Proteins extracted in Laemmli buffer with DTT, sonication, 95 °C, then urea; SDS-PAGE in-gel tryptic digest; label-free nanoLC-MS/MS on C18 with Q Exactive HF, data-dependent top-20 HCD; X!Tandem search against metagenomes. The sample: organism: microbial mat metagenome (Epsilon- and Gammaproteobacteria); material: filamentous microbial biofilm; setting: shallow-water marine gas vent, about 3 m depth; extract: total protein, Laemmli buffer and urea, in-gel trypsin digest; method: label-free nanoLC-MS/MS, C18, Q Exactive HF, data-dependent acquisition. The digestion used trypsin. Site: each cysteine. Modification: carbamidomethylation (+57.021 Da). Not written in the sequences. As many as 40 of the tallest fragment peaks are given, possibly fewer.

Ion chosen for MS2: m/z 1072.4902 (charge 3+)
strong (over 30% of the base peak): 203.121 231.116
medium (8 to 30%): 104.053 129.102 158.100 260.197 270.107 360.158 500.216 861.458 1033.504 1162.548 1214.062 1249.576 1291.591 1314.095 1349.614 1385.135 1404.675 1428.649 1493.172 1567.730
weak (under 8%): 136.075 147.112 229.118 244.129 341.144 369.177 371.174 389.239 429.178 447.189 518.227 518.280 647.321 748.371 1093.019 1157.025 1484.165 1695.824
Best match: MVESAAEANEELMDKYLEEGDLSE[Methyl]EEIK
Match confidence: moderate
Lower-ranked matches: MVESAAEANEELMDKYLEEGDLSEE[Methyl]EIK - very low
Fragment matches for the leading candidate: 104.05 = M immonium; 129.10 = y1-H2O; 136.08 = Y immonium; 147.11 = y1; 203.12 = a2; 229.12 = int. VE; 231.12 = b2; 244.13 = int. DK; 260.20 = y2; 360.16 = b3; 389.24 = y3; 429.18 = b4-H2O; 447.19 = b4; 500.22 = b5-H2O; 518.23 = b5; 518.28 = y4; 748.37 = y6; 861.46 = y7; 1033.50 = y9; 1162.55 = y10; 1214.06 = y20++; 1249.58 = y21++; 1291.59 = y11; 1314.10 = y22++; 1385.14 = y24++; 1404.68 = y12; 1428.65 = y25++; 1484.17 = y26-H2O++; 1493.17 = y26++; 1567.73 = y13; 1695.82 = y14